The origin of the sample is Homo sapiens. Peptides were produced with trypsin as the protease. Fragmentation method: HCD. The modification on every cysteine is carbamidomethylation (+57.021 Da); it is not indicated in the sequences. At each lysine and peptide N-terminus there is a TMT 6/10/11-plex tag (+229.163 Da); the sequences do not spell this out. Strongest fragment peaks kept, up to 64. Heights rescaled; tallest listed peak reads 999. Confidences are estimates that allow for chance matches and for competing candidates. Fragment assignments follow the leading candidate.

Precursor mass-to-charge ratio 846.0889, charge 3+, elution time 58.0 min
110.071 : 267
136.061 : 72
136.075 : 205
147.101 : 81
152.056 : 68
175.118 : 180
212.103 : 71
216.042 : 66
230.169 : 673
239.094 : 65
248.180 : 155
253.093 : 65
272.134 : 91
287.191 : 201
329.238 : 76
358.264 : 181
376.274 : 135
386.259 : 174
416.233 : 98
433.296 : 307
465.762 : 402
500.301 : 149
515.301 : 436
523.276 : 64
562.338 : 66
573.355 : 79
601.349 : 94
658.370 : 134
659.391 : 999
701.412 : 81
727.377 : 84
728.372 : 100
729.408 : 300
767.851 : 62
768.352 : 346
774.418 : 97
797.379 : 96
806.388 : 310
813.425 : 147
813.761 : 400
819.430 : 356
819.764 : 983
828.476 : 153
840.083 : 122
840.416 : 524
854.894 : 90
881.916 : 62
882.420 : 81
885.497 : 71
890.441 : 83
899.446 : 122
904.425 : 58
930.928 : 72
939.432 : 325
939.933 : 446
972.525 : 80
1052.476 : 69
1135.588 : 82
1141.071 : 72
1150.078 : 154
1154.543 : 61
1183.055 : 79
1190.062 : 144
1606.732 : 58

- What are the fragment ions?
  376.274 y1; 433.296 y2; 562.338 y3; 659.391 y4; 774.418 y5; 465.762 y6++; 523.276 y7++; 854.894 y12++; 904.425 y13++; 939.933 y14++; 287.191 b1; 386.259 b2; 500.301 b3; 601.349 b4; 658.370 b5; 729.408 b6; 828.476 b7; 885.497 b8; 972.525 b9; 1135.588 b10; 1606.732 b13; 881.916 b14++; 939.432 b15++; 1052.476 b17++; 358.264 a2; 573.355 a4; 701.412 a6; 813.425 prec-H3PO4+++; 840.083 prec-H2O+++; 840.416 prec-NH3+++; 272.134 DR internal; 136.075 Imm-Y; 216.042 Imm-Y(ph); 230.169 intact tag; 813.761 prec-H3PO4+++ iso1; 882.420 b14++ iso1

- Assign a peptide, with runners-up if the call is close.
  GVNTGAVGSYIY[Phospho]DRDPEGK
Confidence: fairly high
Next best: GVNTGAVGSY[Phospho]IYDRDPEGK - very low

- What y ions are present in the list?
  y1, y2, y3, y4, y5, y6, y7, y12, y13 and y14.

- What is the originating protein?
  Cysteine-rich protein 2 (CRIP2, P52943), residues 187 to 205.